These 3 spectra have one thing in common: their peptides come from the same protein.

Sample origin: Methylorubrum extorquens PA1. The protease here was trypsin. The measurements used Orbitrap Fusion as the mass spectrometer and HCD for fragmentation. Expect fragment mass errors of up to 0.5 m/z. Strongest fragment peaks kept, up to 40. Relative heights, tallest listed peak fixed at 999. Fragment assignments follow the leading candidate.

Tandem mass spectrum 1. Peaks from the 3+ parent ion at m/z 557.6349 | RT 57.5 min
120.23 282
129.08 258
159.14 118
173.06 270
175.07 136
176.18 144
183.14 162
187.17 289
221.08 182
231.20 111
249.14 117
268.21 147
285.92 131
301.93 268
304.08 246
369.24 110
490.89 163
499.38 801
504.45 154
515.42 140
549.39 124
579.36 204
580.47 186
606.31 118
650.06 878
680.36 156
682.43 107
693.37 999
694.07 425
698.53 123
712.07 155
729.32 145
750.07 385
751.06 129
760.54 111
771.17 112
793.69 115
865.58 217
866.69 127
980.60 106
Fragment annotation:
175.07,y1
304.08,y2
499.38,y8++
650.06,y11++
693.37,y12++
750.07,y13++
173.06,b2
268.21,b3-H2O
What it could be:
* ATLSGMLPPTLREER (99%)

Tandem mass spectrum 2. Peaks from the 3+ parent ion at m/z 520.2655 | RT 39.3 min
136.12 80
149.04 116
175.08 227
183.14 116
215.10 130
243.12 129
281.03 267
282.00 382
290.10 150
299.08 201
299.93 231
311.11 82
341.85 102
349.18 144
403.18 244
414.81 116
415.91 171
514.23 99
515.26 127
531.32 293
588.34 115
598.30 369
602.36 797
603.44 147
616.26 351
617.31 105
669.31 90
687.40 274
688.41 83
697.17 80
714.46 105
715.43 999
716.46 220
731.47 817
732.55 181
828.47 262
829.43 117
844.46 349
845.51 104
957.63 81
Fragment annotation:
175.08,y1
290.10,y2
403.18,y3
531.32,y4
602.36,y5
731.47,y6
844.46,y7
515.26,b5
616.26,b6
715.43,b7
828.47,b8
414.81,b8++
957.63,b9
714.46,y6-NH3
311.11,b3-H2O
598.30,b6-H2O
697.17,b7-H2O
349.18,b7-H2O++
588.34,a6
603.44,y5 isotope
617.31,b6 isotope
716.46,b7 isotope
732.55,y6 isotope
829.43,b8 isotope
845.51,y7 isotope
What it could be:
* RDGEGTVIEAQLDR (99%)

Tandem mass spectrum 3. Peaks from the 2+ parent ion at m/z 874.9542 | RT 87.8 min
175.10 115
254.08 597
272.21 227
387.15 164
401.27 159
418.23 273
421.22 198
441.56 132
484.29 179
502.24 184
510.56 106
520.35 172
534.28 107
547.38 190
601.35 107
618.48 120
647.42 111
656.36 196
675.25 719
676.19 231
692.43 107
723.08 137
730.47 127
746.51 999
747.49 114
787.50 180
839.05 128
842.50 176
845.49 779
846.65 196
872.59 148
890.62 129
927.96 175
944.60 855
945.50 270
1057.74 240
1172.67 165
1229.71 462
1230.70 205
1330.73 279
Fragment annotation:
175.10,y1
418.23,y3
547.38,y4
618.48,y5
675.25,y6
746.51,y7
845.49,y8
944.60,y9
1057.74,y10
1172.67,y11
1229.71,y12
1330.73,y13
272.21,b3
520.35,b5
692.43,b7
601.35,y5-NH3
730.47,y14-H2O++
254.08,b3-H2O
502.24,b5-H2O
787.50,b8-H2O
401.27,b4-H2O or y3-NH3
676.19,y6 isotope
747.49,y7 isotope
945.50,y9 isotope
1230.70,y12 isotope
What it could be:
* GTLFTGDIVVAGAEWGR (99%)

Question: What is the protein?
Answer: Translation initiation factor IF-2 (infB, A0A2N9AQR3).

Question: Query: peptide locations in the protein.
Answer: RDGEGTVIEAQLDR (660-673), GTLFTGDIVVAGAEWGR (686-702), ATLSGMLPPTLREER (880-894).

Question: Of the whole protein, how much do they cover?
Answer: The coverage comes to 46 of 989 residues, or 5%.